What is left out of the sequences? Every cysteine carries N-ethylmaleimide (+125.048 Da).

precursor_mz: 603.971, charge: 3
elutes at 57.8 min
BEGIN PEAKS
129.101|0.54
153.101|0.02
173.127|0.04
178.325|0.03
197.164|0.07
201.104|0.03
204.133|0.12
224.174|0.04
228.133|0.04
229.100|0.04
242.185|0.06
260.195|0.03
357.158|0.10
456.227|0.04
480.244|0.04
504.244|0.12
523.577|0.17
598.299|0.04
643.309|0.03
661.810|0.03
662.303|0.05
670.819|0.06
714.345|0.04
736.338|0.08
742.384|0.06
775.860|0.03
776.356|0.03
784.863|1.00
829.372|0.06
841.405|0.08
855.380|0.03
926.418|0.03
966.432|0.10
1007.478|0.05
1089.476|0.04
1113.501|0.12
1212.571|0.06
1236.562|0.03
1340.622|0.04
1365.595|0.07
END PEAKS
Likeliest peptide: KIPMQVFHDAYFEGK [confident, 99%]
Molecular formula: C85H124N20O22S
Matched intensity: 83%
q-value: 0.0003
Measured neutral mass: 1808.891 Da
Labelled peaks: 129.10 = y1-H2O | 201.10 = internal PM-CO | 204.13 = y2 | 224.17 = b2-H2O | 228.13 = internal QV | 229.10 = internal PM | 242.19 = b2 | 357.16 = internal PMQ | 456.23 = internal PMQV | 480.24 = y4 | 523.58 = y13 3+ | 598.30 = parent-NH3 3+ | 643.31 = y5 | 661.81 = y11-H2O 2+ | 662.30 = y11-NH3 2+ | 670.82 = y11 2+ | 714.35 = y6 | 736.34 = y12 2+ | 775.86 = y13-H2O 2+ | 776.36 = y13-NH3 2+ | 784.86 = y13 2+ | 829.37 = y7 | 841.41 = y14 2+ | 966.43 = y8 | 1113.50 = y9 | 1212.57 = y10 | 1340.62 = y11

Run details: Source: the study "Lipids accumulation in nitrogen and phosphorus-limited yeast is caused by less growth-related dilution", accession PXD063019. Species listed for the study: Yarrowia lipolytica and Rhodotorula toruloides. Protease used: trypsin. These are HCD spectra.